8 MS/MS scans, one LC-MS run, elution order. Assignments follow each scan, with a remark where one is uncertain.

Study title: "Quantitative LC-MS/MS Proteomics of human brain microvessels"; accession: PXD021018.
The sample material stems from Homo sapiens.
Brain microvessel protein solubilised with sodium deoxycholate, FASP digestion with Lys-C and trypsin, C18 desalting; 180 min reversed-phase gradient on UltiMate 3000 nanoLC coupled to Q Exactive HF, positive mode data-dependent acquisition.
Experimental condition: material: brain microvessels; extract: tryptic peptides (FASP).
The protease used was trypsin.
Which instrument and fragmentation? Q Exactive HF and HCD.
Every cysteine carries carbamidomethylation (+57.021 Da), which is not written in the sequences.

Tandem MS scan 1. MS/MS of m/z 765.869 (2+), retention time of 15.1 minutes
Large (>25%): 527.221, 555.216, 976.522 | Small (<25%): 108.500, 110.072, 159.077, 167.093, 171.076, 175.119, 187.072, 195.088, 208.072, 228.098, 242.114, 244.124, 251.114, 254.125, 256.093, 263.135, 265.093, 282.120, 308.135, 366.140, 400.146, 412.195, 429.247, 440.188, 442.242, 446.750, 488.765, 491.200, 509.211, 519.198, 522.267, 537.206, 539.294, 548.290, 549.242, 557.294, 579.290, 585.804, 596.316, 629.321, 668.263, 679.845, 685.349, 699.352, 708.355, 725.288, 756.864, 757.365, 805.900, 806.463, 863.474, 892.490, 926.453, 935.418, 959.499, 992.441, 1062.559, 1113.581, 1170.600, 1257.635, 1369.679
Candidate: DGTSGHP[+15.9949]GPIGPP[+15.9949]GPR - fair, 70%
Explained peaks: imm. H (110.072), internal GT (159.077), internal GH-CO (167.093), internal P[+15.9949]G (171.076), y1+ (175.119), internal GH (195.088), internal HP[+15.9949] (251.114), b3-H2O+ (256.093), internal SGH (282.120), internal GHP[+15.9949] (308.135), b5-H2O+ (400.146), y4+ (442.242), y10++ (488.765), y5-NH3+ (522.267), a6+ (527.221), b6-H2O+ (537.206), y5+ (539.294), b6+ (555.216), y11++ (557.294), y6-NH3+ (579.290), y12++ (585.804), y6+ (596.316), y13++ (629.321), b7+ (668.263), y14++ (679.845), y15-H2O++ (699.352), y15++ (708.355), b8+ (725.288), p-H2O++ (756.864), p-H2O++ iso1 (757.365), y9+ (863.474), b10+ (935.418), y10-NH3+ (959.499), y10+ (976.522), b11+ (992.441), y11+ (1113.581), y12+ (1170.600), y13+ (1257.635)

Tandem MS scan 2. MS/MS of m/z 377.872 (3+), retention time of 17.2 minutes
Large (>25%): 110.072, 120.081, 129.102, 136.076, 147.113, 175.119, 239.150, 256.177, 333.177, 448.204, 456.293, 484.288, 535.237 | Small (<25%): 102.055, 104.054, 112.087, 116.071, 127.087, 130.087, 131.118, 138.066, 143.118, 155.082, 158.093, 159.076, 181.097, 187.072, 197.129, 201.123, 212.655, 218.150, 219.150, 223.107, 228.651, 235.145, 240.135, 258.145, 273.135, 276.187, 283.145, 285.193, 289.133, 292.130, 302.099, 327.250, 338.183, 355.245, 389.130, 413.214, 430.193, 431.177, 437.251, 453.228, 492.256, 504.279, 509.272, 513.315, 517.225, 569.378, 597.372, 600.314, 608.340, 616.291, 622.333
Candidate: RDLVLSGDLGS - speculative, 35%
Explained peaks: imm. R-NH3 (112.087), y3-H2O+ (258.145), y5-H2O+ (430.193), y5+ (448.204), a4+ (456.293), b4+ (484.288), y6-H2O+ (517.225), y6+ (535.237), a5+ (569.378), b5+ (597.372)

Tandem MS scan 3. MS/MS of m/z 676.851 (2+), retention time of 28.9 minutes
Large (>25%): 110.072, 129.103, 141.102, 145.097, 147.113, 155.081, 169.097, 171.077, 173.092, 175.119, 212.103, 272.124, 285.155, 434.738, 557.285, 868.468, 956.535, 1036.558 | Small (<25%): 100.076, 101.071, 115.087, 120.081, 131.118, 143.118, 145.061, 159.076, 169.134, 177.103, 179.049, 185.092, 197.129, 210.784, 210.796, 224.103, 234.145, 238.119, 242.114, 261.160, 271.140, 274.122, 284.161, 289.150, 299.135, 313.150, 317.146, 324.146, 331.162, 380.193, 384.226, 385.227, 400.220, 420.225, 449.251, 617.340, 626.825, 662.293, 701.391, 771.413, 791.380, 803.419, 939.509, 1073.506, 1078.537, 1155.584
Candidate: ATGSPAPTIHWSK - firm, 99%
Explained peaks: imm. H (110.072), y1-H2O+ (129.103), internal PA-CO (141.102), internal GS (145.061), a2+ (145.097), y1+ (147.113), b2-H2O+ (155.081), internal TG (159.076), internal PA (169.097), b2+ (173.092), internal SP (185.092), b3-H2O+ (212.103), internal GSP-H2O (224.103), y2+ (234.145), internal GSP (242.114), a4+ (289.150), b4-H2O+ (299.135), internal GSPA (313.150), b4+ (317.146), internal HW (324.146), y3+ (420.225), y7++ (434.738), internal PTIH (449.251), y4+ (557.285), internal PAPTIH (617.340), y6+ (771.413), y7+ (868.468), y8+ (939.509), y9+ (1036.558)

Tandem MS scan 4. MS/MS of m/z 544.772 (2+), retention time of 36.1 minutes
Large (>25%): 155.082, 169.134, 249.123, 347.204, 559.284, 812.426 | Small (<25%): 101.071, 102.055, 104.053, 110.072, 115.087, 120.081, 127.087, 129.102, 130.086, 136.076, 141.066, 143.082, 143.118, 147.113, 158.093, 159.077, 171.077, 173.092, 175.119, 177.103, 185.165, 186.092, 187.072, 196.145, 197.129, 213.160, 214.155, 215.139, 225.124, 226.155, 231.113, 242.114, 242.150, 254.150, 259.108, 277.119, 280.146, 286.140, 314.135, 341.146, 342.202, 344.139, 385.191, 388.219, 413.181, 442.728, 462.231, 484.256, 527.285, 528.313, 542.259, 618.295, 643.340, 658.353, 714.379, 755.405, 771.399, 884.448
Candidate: EFGPVPDTAR - firm, 99%
Explained peaks: a1+ (102.055), imm. F (120.081), internal GP-CO (127.087), internal GP (155.082), y1-NH3+ (158.093), internal PV-CO (169.134), internal TA (173.092), y1+ (175.119), internal PV (197.129), a2+ (249.123), internal GPV (254.150), b2-H2O+ (259.108), b2+ (277.119), y5++ (280.146), internal PDT (314.135), y3+ (347.204), b4-H2O+ (413.181), y4+ (462.231), y5-NH3+ (542.259), y5+ (559.284), y6+ (658.353), y7+ (755.405), y8+ (812.426)

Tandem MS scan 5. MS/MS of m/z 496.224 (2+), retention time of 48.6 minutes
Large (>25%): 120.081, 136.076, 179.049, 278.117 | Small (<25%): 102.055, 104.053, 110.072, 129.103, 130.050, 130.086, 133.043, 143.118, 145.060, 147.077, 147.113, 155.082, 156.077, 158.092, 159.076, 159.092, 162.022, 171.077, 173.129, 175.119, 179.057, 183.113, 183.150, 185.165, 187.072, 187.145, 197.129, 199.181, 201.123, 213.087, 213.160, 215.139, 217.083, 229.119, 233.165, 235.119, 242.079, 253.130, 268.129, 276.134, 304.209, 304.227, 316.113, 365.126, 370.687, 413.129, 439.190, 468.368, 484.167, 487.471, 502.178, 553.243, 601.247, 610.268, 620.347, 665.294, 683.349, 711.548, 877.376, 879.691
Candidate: EGEDAVIVC - firm, 99%
Explained peaks: a1+ (102.055), imm. C(cam) (133.043), a2+ (159.076), y1+ (179.049), b2+ (187.072), y2+ (278.117), b3+ (316.113), b4-H2O+ (413.129), b5-H2O+ (484.167), b5+ (502.178), b6+ (601.247)

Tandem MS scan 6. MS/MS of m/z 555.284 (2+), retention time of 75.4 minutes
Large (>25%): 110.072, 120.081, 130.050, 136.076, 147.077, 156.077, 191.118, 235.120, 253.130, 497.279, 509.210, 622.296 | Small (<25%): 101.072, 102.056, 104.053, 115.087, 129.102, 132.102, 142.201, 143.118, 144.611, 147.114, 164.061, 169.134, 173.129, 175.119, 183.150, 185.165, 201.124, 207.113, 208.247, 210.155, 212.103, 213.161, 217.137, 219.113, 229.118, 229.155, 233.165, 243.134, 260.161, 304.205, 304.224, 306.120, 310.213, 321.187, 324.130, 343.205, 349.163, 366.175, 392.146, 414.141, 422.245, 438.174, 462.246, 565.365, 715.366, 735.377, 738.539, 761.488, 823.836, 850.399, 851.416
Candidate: DAHNALLDIQ - firm, 99%
Explained peaks: imm. Q (101.072), imm. H (110.072), y1-NH3+ (130.050), y1+ (147.077), y2-NH3+ (243.134), y2+ (260.161), b3-H2O+ (306.120), b3+ (324.130), b4+ (438.174), b5+ (509.210), b6+ (622.296), b7+ (735.377), b8+ (850.399)

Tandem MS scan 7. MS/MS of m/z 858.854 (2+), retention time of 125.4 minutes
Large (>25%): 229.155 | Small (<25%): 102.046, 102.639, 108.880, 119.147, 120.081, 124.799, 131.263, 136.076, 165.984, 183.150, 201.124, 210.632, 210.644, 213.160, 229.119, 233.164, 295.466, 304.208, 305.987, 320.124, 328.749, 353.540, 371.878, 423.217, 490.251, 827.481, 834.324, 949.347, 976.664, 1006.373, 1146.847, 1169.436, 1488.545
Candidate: RCELCDDGYFGDPL - good, 85%
Explained peaks: imm. F (120.081), imm. Y (136.076), y2+ (229.155), internal FGD (320.124), b6+ (834.324), b7+ (949.347), b8+ (1006.373), b9+ (1169.436), b12+ (1488.545)

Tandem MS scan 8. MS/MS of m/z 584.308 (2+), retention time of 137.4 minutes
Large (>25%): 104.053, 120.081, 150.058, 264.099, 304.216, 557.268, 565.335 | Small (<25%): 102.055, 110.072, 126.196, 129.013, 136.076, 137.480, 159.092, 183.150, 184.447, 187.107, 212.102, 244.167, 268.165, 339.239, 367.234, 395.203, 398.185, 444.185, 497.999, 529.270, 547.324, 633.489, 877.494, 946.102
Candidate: VPGLPTPIENM - good, 85%
Explained peaks: imm. E (102.055), imm. M (104.053), y1+ (150.058), y2+ (264.099), internal PGL (268.165), a4+ (339.239), b4+ (367.234), b6-H2O+ (547.324), b6+ (565.335)